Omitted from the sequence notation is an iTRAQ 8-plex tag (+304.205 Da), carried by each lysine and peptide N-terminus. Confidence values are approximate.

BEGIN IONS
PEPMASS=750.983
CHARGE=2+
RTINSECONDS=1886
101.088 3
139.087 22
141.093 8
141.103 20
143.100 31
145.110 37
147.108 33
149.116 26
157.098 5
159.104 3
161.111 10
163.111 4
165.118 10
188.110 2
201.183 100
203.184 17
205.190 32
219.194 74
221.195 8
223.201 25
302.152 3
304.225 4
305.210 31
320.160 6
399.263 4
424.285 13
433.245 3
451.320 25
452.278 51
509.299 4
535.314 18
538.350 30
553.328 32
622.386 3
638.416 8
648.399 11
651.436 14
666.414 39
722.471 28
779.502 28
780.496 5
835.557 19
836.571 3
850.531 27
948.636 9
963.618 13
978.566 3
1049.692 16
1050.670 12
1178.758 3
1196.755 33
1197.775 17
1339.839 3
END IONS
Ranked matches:
  FTIIALSK (prob. 99%)
Explained intensity: 40%
Bonds covered: 7 of 7
Organism: Acanthochromis polyacanthus
Measured neutral mass: 1499.951 Da
Order taken from the database: none
Peak labels: {"452.278": "b1", "666.414": "b3", "553.328": "b2", "538.350": "y2", "722.471": "y4", "779.502": "b4", "850.531": "b5", "451.320": "y1", "835.557": "y5", "535.314": "b2-H2O", "1049.692": "y7", "651.436": "y3", "424.285": "a1", "963.618": "b6", "1050.670": "b7", "648.399": "b3-H2O", "948.636": "y6", "638.416": "a3", "399.263": "internal TIIA"}

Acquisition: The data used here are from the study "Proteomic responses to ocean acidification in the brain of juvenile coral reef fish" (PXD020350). The analysed material came from Acanthochromis polyacanthus. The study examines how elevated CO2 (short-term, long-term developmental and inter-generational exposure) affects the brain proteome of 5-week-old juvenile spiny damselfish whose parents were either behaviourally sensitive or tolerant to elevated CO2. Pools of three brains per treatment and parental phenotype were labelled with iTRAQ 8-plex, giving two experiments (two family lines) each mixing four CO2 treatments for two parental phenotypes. Experimental condition: material: whole brain; time: juvenile, 5 weeks old; extract: protein, tryptic peptides, SCX fractionated; mixed channels: control and elevated CO2 (short-term, long-term, inter-generational) for sensitive and tolerant parental phenotypes. Proteins were subjected to digestion with trypsin. The mass spectrometer used for acquisition was Q Exactive HF.